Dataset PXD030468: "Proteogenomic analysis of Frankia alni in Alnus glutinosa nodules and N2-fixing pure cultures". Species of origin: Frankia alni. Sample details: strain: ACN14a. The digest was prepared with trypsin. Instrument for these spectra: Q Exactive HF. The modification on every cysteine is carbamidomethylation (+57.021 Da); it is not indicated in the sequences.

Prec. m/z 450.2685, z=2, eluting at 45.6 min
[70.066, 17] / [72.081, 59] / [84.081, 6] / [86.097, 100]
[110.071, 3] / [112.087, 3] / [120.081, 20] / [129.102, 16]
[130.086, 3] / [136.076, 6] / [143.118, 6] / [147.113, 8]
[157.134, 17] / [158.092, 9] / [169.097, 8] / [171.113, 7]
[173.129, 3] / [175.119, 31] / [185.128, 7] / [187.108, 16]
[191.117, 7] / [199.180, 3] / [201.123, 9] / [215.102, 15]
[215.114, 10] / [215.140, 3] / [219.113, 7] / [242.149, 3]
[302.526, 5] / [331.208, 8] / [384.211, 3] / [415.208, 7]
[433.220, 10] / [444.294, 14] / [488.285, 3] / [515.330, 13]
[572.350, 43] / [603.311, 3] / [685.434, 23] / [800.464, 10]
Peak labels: 72.08 = immonium V, 86.10 = immonium L/I, 112.09 = immonium R-NH3, 143.12 = LG-CO internal, 157.13 = AL-CO internal, 158.09 = y1-NH3, 171.11 = LG internal, 175.12 = y1, 185.13 = AL internal, 187.11 = a2, 215.10 = b2, 242.15 = LGA internal, 331.21 = y3, 444.29 = y4, 515.33 = y5, 572.35 = y6, 685.43 = y7, 800.46 = y8
Rank 1: VDLGALGVR
Confidence: 0.99
Mods: none
Molecular formula: C39H70N12O12
Calculated mass: 898.5236 Da
Error: -1.3 ppm
Intensity explained: 71%
Cleavages seen: 7 of 8
Protein match: NAD-dependent epimerase/dehydratase domain-containing protein (FRAAL6652, Q0RBB1)
Precursor neutral mass: 898.522 Da
Order not fixed by the main ion series: G7-V8